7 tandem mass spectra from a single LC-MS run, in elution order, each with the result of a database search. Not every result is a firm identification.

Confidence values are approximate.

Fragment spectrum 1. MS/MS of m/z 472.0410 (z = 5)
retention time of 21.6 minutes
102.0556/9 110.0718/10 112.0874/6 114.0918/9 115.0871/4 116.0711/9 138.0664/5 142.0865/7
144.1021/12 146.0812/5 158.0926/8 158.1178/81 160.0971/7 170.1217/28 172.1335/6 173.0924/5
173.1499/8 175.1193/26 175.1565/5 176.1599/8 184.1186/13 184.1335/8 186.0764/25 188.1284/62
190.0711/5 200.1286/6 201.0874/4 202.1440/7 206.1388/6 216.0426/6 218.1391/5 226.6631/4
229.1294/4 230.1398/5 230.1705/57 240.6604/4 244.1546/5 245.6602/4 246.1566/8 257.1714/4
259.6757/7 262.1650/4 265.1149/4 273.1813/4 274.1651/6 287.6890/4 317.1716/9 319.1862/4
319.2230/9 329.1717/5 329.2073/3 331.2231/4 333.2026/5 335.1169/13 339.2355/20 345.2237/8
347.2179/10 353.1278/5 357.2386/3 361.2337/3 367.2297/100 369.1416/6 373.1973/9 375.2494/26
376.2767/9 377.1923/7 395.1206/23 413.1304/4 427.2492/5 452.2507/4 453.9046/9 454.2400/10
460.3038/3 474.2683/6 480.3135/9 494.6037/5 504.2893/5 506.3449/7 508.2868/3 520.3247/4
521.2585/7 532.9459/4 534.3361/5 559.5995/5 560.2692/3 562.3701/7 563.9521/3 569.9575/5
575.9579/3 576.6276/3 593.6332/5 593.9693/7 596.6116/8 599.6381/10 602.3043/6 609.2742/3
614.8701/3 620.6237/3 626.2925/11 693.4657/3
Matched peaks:
175.12: y1 +R
246.16: y2 +A
345.22: y3 +V
474.27: y4 +E
602.30: y7++ +K(+229.16)Y(+79.97)E
453.90: y8+++ +R
521.26: y10+++ +SD
559.60: y11+++ +D
626.29: y13+++ +AE
367.23: b1 +(+229.16)-H
184.12: b1++
480.31: b2 +I
240.66: b2++
504.29: b9+++
158.09: y1-NH3
229.13: y2-NH3
339.24: a1
102.06: imm. E
110.07: imm. H
112.09: imm. R-NH3
216.04: imm. Y(ph)
230.17: intact tag
454.24: y8+++ M+1
Ranking:
1. (+229.16)-HIAEDSDRK(+229.16)Y(+79.97)EEVAR, 0.95
Error: +2.6 ppm
Protein: Tropomyosin beta chain (Tpm2, P58774)
Position in protein: 153-167

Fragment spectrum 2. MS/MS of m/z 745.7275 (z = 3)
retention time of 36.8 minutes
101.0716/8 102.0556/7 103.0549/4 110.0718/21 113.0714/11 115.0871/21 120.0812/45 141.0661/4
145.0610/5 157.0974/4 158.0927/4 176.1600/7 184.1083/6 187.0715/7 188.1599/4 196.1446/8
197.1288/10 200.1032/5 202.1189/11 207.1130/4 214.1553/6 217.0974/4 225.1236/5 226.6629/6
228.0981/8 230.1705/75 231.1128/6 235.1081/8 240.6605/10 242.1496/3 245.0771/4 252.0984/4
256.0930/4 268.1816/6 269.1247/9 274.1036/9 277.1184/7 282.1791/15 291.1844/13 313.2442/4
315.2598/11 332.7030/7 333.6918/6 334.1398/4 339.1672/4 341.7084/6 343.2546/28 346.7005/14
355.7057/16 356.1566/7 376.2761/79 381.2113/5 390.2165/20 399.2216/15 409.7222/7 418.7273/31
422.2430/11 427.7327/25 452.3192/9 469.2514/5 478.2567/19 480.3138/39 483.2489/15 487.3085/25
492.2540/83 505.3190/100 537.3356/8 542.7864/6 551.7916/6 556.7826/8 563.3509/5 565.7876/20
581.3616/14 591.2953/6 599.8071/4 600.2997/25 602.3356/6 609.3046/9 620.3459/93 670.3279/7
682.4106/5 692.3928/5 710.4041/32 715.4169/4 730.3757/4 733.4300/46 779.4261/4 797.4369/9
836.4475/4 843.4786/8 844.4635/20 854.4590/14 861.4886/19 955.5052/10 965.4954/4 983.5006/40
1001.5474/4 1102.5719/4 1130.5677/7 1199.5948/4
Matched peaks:
376.28: y1 +K(+229.16)
505.32: y2 +E
620.35: y3 +D
733.43: y4 +L
861.49: y5 +Q
343.25: b1 +(+229.16)-L
480.31: b2 +H
240.66: b2++
581.36: b3 +T
291.18: b3++
710.40: b4 +E
355.71: b4++
797.44: b5 +S
399.22: b5++
854.46: b6 +G
427.73: b6++
983.50: b7 +E
492.25: b7++
1130.57: b8 +F
565.79: b8++
609.30: b9++ +S
487.31: y2-H2O
602.34: y3-H2O
715.42: y4-H2O
843.48: y5-H2O
844.46: y5-NH3
422.24: y5-H2O++
563.35: b3-H2O
282.18: b3-H2O++
692.39: b4-H2O
346.70: b4-H2O++
779.43: b5-H2O
390.22: b5-H2O++
836.45: b6-H2O
418.73: b6-H2O++
965.50: b7-H2O
483.25: b7-H2O++
556.78: b8-H2O++
1199.59: b9-H2O
600.30: b9-H2O++
315.26: a1
452.32: a2
682.41: a4
955.51: a7
1102.57: a8
145.06: internal-SG
187.07: internal-GE
207.11: internal-FS-CO
214.16: internal-QL-CO
217.10: internal-FS-H2O
235.11: internal-FS
242.15: internal-QL
245.08: internal-DE
256.09: internal-ESG-H2O
274.10: internal-ESG
277.12: internal-EF
334.14: internal-GEF
101.07: imm. Q
102.06: imm. E
110.07: imm. H
120.08: imm. F
230.17: intact tag
Ranking:
1. (+229.16)-LHTESGEFSRQLDEK(+229.16) via the M+1 peak, 0.45
2. (+229.16)-LHTESGEFSRQ(+0.98)LDEK(+229.16), 0.45
Protein: Myosin-4 (Myh4, Q5SX39)
Position in protein: 1284-1298

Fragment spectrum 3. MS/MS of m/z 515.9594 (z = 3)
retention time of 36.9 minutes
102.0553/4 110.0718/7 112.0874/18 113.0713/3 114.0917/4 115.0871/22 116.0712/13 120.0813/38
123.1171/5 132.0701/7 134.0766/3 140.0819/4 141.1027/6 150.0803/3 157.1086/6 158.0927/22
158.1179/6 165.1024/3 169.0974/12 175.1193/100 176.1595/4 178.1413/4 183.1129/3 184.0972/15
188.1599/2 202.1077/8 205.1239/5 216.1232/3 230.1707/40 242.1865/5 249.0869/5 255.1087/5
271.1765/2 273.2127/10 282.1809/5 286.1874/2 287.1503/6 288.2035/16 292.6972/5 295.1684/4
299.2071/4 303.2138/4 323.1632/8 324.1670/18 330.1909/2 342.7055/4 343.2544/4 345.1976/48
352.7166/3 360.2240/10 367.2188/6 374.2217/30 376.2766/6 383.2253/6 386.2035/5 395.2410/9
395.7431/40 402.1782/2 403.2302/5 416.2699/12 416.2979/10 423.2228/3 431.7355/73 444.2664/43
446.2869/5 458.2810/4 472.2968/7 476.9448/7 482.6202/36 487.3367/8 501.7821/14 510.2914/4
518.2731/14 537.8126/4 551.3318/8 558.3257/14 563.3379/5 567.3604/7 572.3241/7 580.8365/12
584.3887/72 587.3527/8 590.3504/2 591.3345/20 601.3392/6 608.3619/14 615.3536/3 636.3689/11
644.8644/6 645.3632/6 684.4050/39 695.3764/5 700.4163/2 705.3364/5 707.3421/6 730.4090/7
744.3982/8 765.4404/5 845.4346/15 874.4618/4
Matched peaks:
175.12: y1 +R
403.23: y2 +K(+100.02)
587.35: y4 +AL
684.41: y5 +P
342.71: y5++
601.34: y9++
345.20: b1 +(+229.16)-D
444.27: b2 +V
591.33: b3 +F
374.22: b4++ +R
431.74: b5++ +D
572.32: b8++ +PAL
157.11: y1-H2O
158.09: y1-NH3
386.20: y2-NH3
730.41: b4-NH3
845.43: b5-NH3
423.22: b5-NH3++
416.27: a2
563.34: a3
141.10: internal-PA-CO
169.10: internal-PA
282.18: internal-PAL
510.29: internal-PALK(+100.02)
518.27: internal-VFRD
112.09: imm. R-NH3
120.08: imm. F
230.17: intact tag
Ranking:
1. (+229.16)-DVFRDPALK(+100.02)R, 0.85
Error: +3.2 ppm
Protein: Large ribosomal subunit protein eL27 (Rpl27, P61358)
Position in protein: 99-108

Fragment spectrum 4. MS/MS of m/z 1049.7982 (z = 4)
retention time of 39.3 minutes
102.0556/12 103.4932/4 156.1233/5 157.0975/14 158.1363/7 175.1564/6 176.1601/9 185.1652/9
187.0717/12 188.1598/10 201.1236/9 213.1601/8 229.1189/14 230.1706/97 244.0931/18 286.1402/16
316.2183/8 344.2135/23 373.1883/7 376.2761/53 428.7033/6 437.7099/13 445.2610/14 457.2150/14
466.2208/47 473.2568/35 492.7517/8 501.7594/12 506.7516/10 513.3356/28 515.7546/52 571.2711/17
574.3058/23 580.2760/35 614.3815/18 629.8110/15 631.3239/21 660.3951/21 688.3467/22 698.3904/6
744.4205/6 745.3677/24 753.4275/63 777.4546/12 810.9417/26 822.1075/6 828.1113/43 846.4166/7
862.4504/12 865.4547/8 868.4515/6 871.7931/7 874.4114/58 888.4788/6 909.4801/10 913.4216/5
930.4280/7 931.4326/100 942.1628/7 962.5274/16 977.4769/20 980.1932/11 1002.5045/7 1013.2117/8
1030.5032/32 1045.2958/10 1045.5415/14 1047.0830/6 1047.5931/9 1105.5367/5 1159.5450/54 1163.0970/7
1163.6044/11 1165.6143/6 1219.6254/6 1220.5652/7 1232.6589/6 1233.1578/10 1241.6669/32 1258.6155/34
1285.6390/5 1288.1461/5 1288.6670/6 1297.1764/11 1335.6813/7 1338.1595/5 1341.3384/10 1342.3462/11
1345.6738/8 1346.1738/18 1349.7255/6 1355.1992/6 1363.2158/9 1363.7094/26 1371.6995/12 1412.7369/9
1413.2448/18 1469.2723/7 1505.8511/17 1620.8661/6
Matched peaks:
376.28: y1 +K(+229.16)
513.34: y2 +H
614.38: y3 +T
777.45: y4 +Y
962.53: y6 +GQ
660.40: y7++ +K(+229.16)
1505.85: y9 +GE
753.43: y9++
1620.87: y10 +D
810.94: y10++
868.45: y11++ +D
1047.08: y12++ +K(+229.16)
698.39: y12+++
1241.67: y15++ +PYE
828.11: y15+++
1363.22: y17++ +NE
1412.74: y18++ +V
942.16: y18+++
1469.27: y19++ +L
344.21: b1 +(+229.16)-N
473.26: b2 +E
574.31: b3 +T
631.32: b4 +G
688.35: b5 +G
745.37: b6 +G
874.41: b7 +E
931.43: b8 +G
1030.50: b9 +V
1159.55: b10 +E
1258.62: b11 +V
1371.70: b12 +L
1288.15: b20++
1345.67: b21++ +D
888.48: y5-NH3
744.42: y9-H2O++
1232.66: y15-H2O++
1233.16: y15-NH3++
1297.18: y16-H2O++
913.42: b8-H2O
316.22: a1
445.26: a2
846.42: a7
1002.50: a9
1045.30: prec-NH3++++
157.10: internal-GV
185.17: internal-VL-CO
187.07: internal-GE
201.12: internal-VE-CO
213.16: internal-VL
229.12: internal-VE
244.09: internal-NE
286.14: internal-EGV
862.45: internal-PYEK(+229.16)D
977.48: internal-PYEK(+229.16)DD
102.06: imm. E
230.17: intact tag
1045.54: prec-NH3++++ M+1
1047.59: y12++ M+1
1346.17: b21++ M+1
1363.71: y17++ M+1
1413.24: y18++ M+1
Ranking:
1. (+229.16)-NETGGGEGVEVLVNEPYEK(+229.16)DDGEK(+229.16)GQYTHK(+229.16) via the M+1 peak, 0.99
Protein: Phosphatidylinositol transfer protein alpha isoform (Pitpna, P53810)
Position in protein: 32-61

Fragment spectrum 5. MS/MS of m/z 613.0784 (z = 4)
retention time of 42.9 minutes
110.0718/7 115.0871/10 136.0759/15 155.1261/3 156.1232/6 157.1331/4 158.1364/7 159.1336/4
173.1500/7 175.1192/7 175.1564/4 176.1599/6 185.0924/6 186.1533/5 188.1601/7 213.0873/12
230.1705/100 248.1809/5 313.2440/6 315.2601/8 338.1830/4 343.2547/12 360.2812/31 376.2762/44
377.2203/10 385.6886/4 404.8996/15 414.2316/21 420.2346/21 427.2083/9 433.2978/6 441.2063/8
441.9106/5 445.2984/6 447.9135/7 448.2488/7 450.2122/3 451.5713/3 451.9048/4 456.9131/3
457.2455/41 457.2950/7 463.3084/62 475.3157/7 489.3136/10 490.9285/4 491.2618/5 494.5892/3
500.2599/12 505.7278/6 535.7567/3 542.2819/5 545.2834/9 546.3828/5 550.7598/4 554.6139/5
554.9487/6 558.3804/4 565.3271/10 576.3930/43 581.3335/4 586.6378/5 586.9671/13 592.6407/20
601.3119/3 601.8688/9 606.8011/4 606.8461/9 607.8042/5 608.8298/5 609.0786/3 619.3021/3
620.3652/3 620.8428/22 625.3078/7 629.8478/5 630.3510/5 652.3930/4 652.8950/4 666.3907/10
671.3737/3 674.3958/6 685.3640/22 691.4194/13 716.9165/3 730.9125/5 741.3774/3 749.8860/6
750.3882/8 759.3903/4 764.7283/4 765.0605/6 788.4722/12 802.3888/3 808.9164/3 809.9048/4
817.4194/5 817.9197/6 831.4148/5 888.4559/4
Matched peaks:
376.28: y1 +K(+229.16)
463.31: y2 +S
576.39: y3 +L
691.42: y4 +D
788.47: y5 +P
343.25: b1 +(+229.16)-L
457.30: b2 +N
620.37: b3 +Y
489.31: b4++ +K(+229.16)
601.87: b6++ +PQ
685.36: b7++ +E(+37.95)
749.89: b8++ +E
831.41: b9++ +Y
445.30: y2-H2O
558.38: y3-H2O
674.40: y4-NH3
741.38: b8-NH3++
315.26: a1
136.08: imm. Y
230.17: intact tag
750.39: b8++ M+1
Ranking:
1. (+229.16)-LNYK(+229.16)PQEEYPDLSK(+229.16) and a calcium ion in place of two protons (+37.947 Da), position not fixed by the fragments, 0.90
Protein: Creatine kinase M-type (Ckm, P07310)
Position in protein: 12-25

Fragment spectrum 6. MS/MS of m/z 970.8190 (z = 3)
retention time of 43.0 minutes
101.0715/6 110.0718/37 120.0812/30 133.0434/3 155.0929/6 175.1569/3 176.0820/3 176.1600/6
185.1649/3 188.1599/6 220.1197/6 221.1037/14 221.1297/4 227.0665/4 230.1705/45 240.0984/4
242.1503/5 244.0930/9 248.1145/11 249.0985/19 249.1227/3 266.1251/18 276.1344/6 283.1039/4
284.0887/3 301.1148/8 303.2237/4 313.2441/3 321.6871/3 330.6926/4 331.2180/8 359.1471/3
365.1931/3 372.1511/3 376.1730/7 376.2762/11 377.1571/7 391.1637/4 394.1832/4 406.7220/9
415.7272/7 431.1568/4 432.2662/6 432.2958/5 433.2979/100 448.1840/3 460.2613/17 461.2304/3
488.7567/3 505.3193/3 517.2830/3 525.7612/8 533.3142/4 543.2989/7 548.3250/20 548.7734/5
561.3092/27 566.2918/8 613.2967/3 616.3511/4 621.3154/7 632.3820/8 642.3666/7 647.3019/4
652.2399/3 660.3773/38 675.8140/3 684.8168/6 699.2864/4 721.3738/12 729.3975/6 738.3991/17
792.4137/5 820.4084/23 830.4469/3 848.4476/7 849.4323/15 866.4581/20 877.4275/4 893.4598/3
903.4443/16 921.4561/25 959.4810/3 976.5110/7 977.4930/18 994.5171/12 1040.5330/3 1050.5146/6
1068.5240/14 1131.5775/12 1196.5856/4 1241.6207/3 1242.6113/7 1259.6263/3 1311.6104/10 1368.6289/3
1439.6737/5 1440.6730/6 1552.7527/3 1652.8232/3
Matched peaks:
376.28: y1 +K(+229.16)
433.30: y2 +G
548.33: y3 +D
738.40: y4 +W(+3.99)
866.46: y5 +Q
994.52: y6 +Q
1131.58: y7 +H
566.29: y7++
1259.63: y8 +Q
331.22: b1 +(+229.16)-T
460.26: b2 +E
561.31: b3 +T
660.38: b4 +V
820.41: b5 +C(+57.02)
921.46: b6 +T
1068.52: b7 +F
1196.59: b8 +Q
1311.61: b9 +D
1368.63: b10 +G
1439.67: b11 +A
1552.75: b12 +L
721.37: y4-NH3
848.45: y5-H2O
849.43: y5-NH3
976.51: y6-H2O
977.49: y6-NH3
488.76: y6-H2O++
1241.62: y8-H2O
1242.61: y8-NH3
621.32: y8-H2O++
543.30: b3-H2O
642.37: b4-H2O
903.44: b6-H2O
1050.51: b7-H2O
303.22: a1
432.27: a2
533.31: a3
632.38: a4
792.41: a5
893.46: a6
1040.53: a7
221.13: internal-TF-CO
242.15: internal-GAL
244.09: internal-QD
249.12: internal-TF
266.13: internal-QH
276.13: internal-FQ
301.11: internal-QDG
365.19: internal-VQH
372.15: internal-QDGA
391.16: internal-FQD
394.18: internal-QHQ
448.18: internal-FQDG
101.07: imm. Q
110.07: imm. H
120.08: imm. F
133.04: imm. C(cam)
230.17: intact tag
1440.67: b11 M+1
Ranking:
1. (+229.16)-TETVC(+57.02)TFQDGALVQHQQW(+3.99)DGK(+229.16), 0.90
Error: -1.1 ppm
Protein: Fatty acid-binding protein 5 (Fabp5, Q05816)
Position in protein: 83-103

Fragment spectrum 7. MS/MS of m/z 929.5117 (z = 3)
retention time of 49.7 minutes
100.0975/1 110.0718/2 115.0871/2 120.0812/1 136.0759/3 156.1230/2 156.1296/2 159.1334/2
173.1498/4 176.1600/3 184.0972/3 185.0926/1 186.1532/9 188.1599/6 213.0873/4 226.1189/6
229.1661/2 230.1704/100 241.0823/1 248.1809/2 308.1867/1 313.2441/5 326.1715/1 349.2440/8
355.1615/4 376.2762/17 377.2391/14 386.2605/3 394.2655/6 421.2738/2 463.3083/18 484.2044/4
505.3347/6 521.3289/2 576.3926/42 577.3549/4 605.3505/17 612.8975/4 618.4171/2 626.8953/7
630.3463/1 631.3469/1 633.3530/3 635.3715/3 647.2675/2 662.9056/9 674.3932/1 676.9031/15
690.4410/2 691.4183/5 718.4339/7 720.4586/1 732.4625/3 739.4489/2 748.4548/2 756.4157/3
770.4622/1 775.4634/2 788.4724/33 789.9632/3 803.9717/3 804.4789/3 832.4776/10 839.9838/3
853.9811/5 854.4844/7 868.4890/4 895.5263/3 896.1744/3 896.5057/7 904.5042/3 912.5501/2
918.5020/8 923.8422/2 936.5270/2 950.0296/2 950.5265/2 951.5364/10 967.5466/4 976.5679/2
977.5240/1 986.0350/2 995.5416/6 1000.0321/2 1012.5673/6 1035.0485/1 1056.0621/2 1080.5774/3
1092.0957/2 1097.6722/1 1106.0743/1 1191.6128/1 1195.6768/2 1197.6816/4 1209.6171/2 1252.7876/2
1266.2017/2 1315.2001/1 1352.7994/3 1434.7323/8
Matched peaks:
376.28: y1 +K(+229.16)
463.31: y2 +S
576.39: y3 +L
691.42: y4 +D
788.47: y5 +P
951.54: y6 +Y
1080.58: y7 +E
1209.62: y8 +E
1434.73: y10 +PQ
896.51: y11++ +K(+229.16)
1035.05: y13++ +NY
377.24: b1 +(+229.16)-F
605.35: b2 +K(+100.02)
718.43: b3 +L
832.48: b4 +N
995.54: b5 +Y
1352.80: b6 +K(+229.16)
676.90: b6++
853.98: b9++ +PQE
918.50: b10++ +E
1000.03: b11++ +Y
1106.07: b13++ +PD
674.39: y4-NH3
770.46: y5-H2O
1191.61: y8-H2O
977.52: b5-H2O
349.24: a1
577.35: a2
690.44: a3
804.48: a4
967.55: a5
923.84: prec-NH3+++
185.09: internal-PD-CO
213.09: internal-PD
226.12: internal-PQ
326.17: internal-PDL
355.16: internal-PQE
484.20: internal-PQEE
521.33: internal-YK(+229.16)
635.37: internal-NYK(+229.16)
647.27: internal-PQEEY
748.45: internal-LNYK(+229.16)
120.08: imm. F
136.08: imm. Y
230.17: intact tag
854.48: b9++ M+1
Ranking:
1. (+229.16)-FK(+100.02)LNYK(+229.16)PQEEYPDLSK(+229.16), 0.90
Error: -0.5 ppm
Protein: Creatine kinase M-type (Ckm, P07310)
Position in protein: 10-25

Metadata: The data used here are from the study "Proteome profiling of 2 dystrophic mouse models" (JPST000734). Source species: Mus musculus. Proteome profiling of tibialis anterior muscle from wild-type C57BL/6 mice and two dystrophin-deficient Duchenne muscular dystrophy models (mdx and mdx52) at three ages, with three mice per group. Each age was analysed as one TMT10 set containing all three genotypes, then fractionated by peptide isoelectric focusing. The sample: strain: C57BL/6 background; material: tibialis anterior muscle; health: mixed: healthy and Duchenne muscular dystrophy models; time: 16 weeks of age; multiplexed genotypes: wild type, mdx, mdx52 (3 mice each); fraction: IEF fraction 45. Digestion of the proteins employed trypsin. How were the spectra acquired? On Q Exactive, using HCD.